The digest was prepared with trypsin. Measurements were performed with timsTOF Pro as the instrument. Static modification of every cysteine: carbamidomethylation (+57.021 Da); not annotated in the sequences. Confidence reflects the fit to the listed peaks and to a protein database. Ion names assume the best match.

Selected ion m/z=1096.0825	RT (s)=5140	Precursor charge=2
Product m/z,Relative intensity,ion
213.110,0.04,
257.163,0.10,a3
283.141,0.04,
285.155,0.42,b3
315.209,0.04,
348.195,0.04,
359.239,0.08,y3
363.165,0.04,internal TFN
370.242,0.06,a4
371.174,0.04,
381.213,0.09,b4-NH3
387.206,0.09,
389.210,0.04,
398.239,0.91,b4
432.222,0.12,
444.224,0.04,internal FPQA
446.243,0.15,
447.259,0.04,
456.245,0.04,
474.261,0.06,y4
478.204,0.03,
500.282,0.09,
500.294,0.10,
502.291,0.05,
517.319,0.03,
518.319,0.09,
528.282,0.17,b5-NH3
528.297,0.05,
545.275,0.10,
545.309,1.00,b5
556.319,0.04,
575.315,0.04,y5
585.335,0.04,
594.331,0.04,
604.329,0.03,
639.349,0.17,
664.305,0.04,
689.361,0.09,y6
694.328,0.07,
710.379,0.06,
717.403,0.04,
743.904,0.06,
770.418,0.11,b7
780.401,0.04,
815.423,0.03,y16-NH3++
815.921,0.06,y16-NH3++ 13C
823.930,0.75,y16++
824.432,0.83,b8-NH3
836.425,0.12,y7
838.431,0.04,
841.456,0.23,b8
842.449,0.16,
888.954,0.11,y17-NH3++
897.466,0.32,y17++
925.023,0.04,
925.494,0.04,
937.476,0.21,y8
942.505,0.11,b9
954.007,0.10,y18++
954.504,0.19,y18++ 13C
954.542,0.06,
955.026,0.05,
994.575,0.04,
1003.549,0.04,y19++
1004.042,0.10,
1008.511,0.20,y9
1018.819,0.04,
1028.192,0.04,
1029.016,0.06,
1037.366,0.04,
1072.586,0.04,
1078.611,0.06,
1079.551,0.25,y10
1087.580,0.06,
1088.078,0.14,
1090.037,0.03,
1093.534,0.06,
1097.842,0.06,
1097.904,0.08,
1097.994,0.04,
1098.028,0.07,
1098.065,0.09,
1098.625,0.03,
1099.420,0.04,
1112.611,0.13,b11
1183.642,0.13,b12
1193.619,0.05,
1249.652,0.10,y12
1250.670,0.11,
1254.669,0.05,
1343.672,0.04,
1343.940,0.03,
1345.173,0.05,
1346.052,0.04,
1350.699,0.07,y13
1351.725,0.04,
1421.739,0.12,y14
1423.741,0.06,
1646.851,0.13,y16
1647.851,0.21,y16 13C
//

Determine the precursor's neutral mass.
The expression (m/z − 1.00728) × 2 evaluates to 2190.150 Da.

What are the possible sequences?
1. NAVLFPQATGLAATFNTDLAR, 0.99

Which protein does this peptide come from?
beta-glucosidase (EDS130_LOCUS11208, A0A814BJI3, Adineta ricciae), residues 134 to 154 (shared; other genes: 2).

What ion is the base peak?
Peak m/z 545.309 -> b5: the first 5 residues (NAVLF), charge 1+.

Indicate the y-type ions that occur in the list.
y3, y4, y5, y6, y7, y8, y9, y10, y12, y13, y14, y16, y17, y18 and y19.